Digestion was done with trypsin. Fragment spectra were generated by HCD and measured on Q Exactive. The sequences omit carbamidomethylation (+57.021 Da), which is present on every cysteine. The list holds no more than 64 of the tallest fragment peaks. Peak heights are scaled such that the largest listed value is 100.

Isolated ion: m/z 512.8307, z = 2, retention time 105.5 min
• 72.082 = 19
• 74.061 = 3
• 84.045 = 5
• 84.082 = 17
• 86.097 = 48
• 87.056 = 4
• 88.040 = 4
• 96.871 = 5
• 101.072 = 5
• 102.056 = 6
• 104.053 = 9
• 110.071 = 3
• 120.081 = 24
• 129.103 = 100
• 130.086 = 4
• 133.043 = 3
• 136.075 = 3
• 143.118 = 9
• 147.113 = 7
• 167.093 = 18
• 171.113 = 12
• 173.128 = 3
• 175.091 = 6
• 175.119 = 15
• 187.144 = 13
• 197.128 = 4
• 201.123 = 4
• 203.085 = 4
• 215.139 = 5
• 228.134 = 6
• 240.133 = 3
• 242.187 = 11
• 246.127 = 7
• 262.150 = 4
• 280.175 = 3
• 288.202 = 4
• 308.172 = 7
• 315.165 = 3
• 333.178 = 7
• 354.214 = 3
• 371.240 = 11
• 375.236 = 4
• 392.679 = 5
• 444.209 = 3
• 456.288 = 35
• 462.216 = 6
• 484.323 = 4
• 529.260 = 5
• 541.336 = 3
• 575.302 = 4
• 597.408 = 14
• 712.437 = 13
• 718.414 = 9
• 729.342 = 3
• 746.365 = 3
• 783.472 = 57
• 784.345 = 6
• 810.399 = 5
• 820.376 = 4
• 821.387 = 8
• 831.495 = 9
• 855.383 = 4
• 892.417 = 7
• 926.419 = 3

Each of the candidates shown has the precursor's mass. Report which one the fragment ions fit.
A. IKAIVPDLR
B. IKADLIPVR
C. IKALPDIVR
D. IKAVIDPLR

The answer is IKADLIPVR, option B.

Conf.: very strong
Labelled peaks:
imm V	72.082
imm K-NH3	84.082
imm L/I	86.097
imm D	88.040
y1	175.119
b2	242.187
KAD internal	315.165
y3-NH3	354.214
y3	371.240
y8^2	456.288
y4	484.323
b5	541.336
y5	597.408
y6	712.437
y7	783.472